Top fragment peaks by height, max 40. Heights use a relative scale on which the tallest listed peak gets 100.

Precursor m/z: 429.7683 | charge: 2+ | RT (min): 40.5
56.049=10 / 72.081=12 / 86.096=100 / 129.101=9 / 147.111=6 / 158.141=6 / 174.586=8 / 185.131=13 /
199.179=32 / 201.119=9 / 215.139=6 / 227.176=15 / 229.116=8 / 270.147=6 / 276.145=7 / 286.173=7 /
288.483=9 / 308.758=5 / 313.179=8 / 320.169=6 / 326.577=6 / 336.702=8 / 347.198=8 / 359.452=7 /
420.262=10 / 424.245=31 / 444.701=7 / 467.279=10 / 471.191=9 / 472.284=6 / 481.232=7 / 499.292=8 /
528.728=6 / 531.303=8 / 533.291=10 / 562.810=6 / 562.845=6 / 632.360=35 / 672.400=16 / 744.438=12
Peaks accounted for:
Imm-V	72.081
Imm-L/I	86.096
y1-H2O+	129.101
y1+	147.111
a2+	199.179
b2+	227.176
VSV internal	286.173
y3+	347.198
y5+	533.291
y6+	632.360
Putative peptide: LLVSVAEK - 90%
Modifications: none | Monoisotopic mass: 857.5222 Da | Matched intensity: 47% | Bond coverage: 4 of 7 | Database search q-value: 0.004 | Protein: Putative carboxylesterase 2 (L484_000582, W9T229) | Location: 269-276 | Order taken from the database: S4-V5, A6-E7

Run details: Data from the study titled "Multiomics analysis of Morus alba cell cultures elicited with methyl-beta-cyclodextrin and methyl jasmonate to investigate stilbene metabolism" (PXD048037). Taxon: Morus alba. Sample conditions: material: suspension culture cells; extract: total protein, phenol extraction, tryptic digest. Protease: trypsin. Precursors were fragmented using CID; instrument: 6550 iFunnel Q-TOF LC/MS.